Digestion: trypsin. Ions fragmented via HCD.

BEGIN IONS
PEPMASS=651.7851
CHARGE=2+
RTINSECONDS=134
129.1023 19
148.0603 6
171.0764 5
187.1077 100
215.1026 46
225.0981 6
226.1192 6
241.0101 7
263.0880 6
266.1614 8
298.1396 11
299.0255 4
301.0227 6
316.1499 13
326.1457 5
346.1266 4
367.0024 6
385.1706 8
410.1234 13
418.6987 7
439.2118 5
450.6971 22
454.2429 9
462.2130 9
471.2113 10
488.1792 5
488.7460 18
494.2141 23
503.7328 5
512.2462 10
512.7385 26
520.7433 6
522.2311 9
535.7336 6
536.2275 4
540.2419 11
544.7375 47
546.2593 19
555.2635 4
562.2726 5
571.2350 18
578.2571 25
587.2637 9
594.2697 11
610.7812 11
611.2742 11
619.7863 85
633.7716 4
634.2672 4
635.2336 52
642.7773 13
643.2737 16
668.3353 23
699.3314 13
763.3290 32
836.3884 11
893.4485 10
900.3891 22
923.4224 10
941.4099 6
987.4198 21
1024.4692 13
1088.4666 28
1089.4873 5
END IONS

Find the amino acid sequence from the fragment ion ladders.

The neutral mass is 1301.556 Da for the 2+ precursor at m/z 651.7851.

y ions, from the C-terminus, starting at water plus a proton (19.018):
y1 148.0603: +129.0425 = E
y2 263.0880: +115.0277 = D
y3 410.1234: +147.0354 = M(+15.99)
y5 635.2336: +225.1102 = possibly P + Q (order not shown)
y6 763.3290: +128.0954 = K
y7 900.3891: +137.0601 = H
y8 987.4198: +87.0307 = S
y9 1088.4666: +101.0468 = T
The whole peptide (MH+) lies 214.10 above the last y ion, matching possibly D + V (order not shown)

Reading from the N-terminal end, the b series starts at a proton (1.007):
b2 215.1026: +214.0953 = possibly D + V (order not shown)
b3 316.1499: +101.0473 = T
b5 540.2419: +224.0920 = possibly H + S (order not shown)
b6 668.3353: +128.0934 = K
b8 893.4485: +225.1132 = possibly P + Q (order not shown)
(MH+ - H2O) less the final b ion: 391.10 = a gap, left open

Partial sequence: [gap 214.0953]TSHK[gap 225.1132]M[Oxidation]DE.

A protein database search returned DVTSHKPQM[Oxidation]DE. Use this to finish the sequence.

DV accounts for the 214.0953 gap (calc. 214.095).
PQ accounts for the 225.1132 gap (calc. 225.111).
Whole peptide: calculated 1301.556 Da, measured 1301.556.

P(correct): 0.99
Explained peaks: 148.0603 -> y1 | 187.1077 -> a2 | 215.1026 -> b2 | 225.0981 -> int SH | 226.1192 -> int PQ | 263.0880 -> y2 | 266.1614 -> int HK | 298.1396 -> b3-H2O | 316.1499 -> b3 | 326.1457 -> int TSH | 346.1266 -> y3-CH4SO | 385.1706 -> b4-H2O | 410.1234 -> y3 | 418.6987 -> y7-CH4SO^2 | 450.6971 -> y7^2 | 454.2429 -> int TSHK | 462.2130 -> y8-CH4SO^2 | 488.1792 -> int PQM[Oxidation]D | 494.2141 -> y8^2 | 512.2462 -> a5 | 512.7385 -> y9-CH4SO^2 | 520.7433 -> b9^2 | 522.2311 -> b5-H2O | 535.7336 -> y9-H2O^2 | 536.2275 -> y9-NH3^2 | 540.2419 -> b5 | 544.7375 -> y9^2 | 562.2726 -> y10-CH4SO^2 | 571.2350 -> y5-CH4SO | 578.2571 -> b10^2 | 594.2697 -> y10^2 | 619.7863 -> precursor-CH4SO^2 | 635.2336 -> y5 | 642.7773 -> precursor-H2O^2 | 643.2737 -> precursor-NH3^2 | 668.3353 -> b6 | 699.3314 -> y6-CH4SO | 763.3290 -> y6 | 836.3884 -> y7-CH4SO | 893.4485 -> b8 | 900.3891 -> y7 | 923.4224 -> y8-CH4SO | 987.4198 -> y8 | 1024.4692 -> y9-CH4SO | 1088.4666 -> y9